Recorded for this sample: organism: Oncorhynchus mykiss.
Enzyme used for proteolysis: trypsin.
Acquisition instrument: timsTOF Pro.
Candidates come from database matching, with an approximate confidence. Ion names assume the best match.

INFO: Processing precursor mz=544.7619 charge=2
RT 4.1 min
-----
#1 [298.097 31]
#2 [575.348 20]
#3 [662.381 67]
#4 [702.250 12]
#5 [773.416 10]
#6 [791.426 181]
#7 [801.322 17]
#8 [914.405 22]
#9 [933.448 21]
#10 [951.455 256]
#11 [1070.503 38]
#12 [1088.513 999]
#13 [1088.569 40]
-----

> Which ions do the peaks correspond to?
298.10 (b(2)), 575.35 (y(5)), 662.38 (y(6)), 702.25 (b(6)), 773.42 (y(7)-H2O), 791.43 (y(7)), 801.32 (b(7)), 914.41 (b(8)), 933.45 (y(8)-H2O), 951.46 (y(8)), 1088.51 (parent)

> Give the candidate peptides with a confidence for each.
HC[Carbamidomethyl]ESTSVIR
Confidence in the match: confident, 99%

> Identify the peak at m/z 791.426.
Assignment for m/z 791.426: y(7), i.e. the last 7 residues (ESTSVIR), charge 1+.